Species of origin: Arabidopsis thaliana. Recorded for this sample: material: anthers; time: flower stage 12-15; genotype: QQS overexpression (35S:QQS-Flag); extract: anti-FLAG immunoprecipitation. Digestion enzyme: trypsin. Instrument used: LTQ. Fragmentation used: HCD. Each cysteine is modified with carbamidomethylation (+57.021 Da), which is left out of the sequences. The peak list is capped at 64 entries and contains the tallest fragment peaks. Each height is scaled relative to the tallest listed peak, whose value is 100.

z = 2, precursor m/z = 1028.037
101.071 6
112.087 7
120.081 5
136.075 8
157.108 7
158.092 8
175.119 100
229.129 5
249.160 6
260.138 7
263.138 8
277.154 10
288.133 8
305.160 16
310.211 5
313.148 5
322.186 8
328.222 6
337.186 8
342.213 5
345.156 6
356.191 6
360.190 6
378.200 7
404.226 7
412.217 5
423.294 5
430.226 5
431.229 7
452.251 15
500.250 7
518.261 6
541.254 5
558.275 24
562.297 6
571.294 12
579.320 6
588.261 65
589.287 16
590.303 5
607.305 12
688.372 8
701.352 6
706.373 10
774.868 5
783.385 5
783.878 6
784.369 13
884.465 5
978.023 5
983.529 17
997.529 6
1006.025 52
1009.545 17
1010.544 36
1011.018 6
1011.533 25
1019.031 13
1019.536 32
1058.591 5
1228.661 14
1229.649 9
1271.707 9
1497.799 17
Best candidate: TWGGRPENVNAAQTTLLAR
ID confidence: 90%
Alternatives: none
Modified residues: none
Calculated monoisotopic mass: 2054.0657 Da
Intensity explained: 38%
Protein: Fructose-bisphosphate aldolase 2, chloroplastic (FBA2, Q944G9)
Residues: 348-366
Precursor neutral mass: 2054.059 Da
Order not fixed by the main ion series: T1-W2, G4-R5, P6-E7, N8-V9, N10-A18
Peak identities:
101.071,Q immonium
112.087,R-17 immonium
157.108,y1-18
158.092,y1-17
175.119,y1
229.129,y2-17
260.138,a2
288.133,b2
310.211,internal TLL-18
328.222,internal TLL
342.213,y3-17
345.156,b3
356.191,internal VNAA
541.254,b5-17
558.275,b5
784.369,b7
884.465,y17^2
1019.031,precursor-18^2
1019.536,precursor-17^2
1058.591,y10
1271.707,y12
1497.799,y14